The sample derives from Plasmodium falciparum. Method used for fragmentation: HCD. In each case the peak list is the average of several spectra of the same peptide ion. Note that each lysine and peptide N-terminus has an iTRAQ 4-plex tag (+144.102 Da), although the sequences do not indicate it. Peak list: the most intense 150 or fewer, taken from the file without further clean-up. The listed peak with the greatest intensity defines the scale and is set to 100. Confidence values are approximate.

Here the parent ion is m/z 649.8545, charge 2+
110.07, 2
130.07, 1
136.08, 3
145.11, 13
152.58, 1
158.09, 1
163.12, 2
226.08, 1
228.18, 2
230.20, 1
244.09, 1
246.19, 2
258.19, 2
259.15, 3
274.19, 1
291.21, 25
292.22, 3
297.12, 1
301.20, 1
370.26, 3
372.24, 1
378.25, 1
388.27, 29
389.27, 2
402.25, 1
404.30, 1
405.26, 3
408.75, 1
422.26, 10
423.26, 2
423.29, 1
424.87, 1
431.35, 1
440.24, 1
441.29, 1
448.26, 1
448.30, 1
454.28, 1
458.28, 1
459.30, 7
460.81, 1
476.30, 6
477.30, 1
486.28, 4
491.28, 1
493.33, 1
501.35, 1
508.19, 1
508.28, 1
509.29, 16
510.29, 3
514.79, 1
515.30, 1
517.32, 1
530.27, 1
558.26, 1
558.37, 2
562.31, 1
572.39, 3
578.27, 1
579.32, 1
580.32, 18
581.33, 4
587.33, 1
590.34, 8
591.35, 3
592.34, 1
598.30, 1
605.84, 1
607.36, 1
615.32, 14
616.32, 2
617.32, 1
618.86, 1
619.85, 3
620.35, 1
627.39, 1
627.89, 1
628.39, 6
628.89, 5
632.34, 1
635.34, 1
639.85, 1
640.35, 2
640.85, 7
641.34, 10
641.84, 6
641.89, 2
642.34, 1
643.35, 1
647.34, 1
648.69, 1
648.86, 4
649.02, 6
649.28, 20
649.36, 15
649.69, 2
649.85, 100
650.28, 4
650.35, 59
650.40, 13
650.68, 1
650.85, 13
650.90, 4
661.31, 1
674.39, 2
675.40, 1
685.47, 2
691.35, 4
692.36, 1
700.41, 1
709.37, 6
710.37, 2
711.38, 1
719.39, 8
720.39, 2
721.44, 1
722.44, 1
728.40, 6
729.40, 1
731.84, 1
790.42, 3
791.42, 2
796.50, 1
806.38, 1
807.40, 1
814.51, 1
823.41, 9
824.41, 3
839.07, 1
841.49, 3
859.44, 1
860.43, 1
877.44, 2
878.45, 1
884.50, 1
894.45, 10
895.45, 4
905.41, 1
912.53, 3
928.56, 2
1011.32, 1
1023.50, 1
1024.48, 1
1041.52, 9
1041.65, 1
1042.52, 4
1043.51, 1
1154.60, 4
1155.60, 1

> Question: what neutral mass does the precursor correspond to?
1297.694 Da, from (m/z − 1.00728) × 2.

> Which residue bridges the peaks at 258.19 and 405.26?
A residue mass of 147.07, that of phenylalanine (F), matches the observed gap of 147.07.

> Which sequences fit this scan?
- LFANEASMK (0.99)

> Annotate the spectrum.
145.11 is cleaved tag; 226.08 is internal-NE-H2O; 230.20 is a1; 244.09 is internal-NE; 258.19 is b1; 274.19 is y1-NH3; 291.21 is y1; 292.22 is y1 M+1; 405.26 is b2; 422.26 is y2; 423.26 is y2 M+1; 448.30 is a3; 458.28 is b3-H2O; 476.30 is b3; 477.30 is b3 M+1; 491.28 is y3-H2O; 509.29 is y3; 510.29 is y3 M+1; 562.31 is y4-H2O; 580.32 is y4; 581.33 is y4 M+1; 590.34 is b4; 591.35 is b4 M+1; 640.85 is prec-H2O 2+; 641.34 is prec-NH3 2+; 641.84 is prec-NH3 2+ M+1; 642.34 is prec-NH3 2+ M+2; 649.85 is prec 2+; 650.35 is prec 2+ M+1; 650.85 is prec 2+ M+2; 691.35 is y5-H2O; 692.36 is y5-H2O M+1; 709.37 is y5; 710.37 is y5 M+1; 711.38 is y5 M+2; 719.39 is b5; 720.39 is b5 M+1; 790.42 is b6; 791.42 is b6 M+1; 806.38 is y6-NH3; 807.40 is y6-NH3 M+1; 823.41 is y6; 824.41 is y6 M+1; 859.44 is b7-H2O; 860.43 is b7-NH3; 894.45 is y7; 895.45 is y7 M+1; 1023.50 is y8-H2O; 1024.48 is y8-NH3; 1041.52 is y8; 1042.52 is y8 M+1; 1043.51 is y8 M+2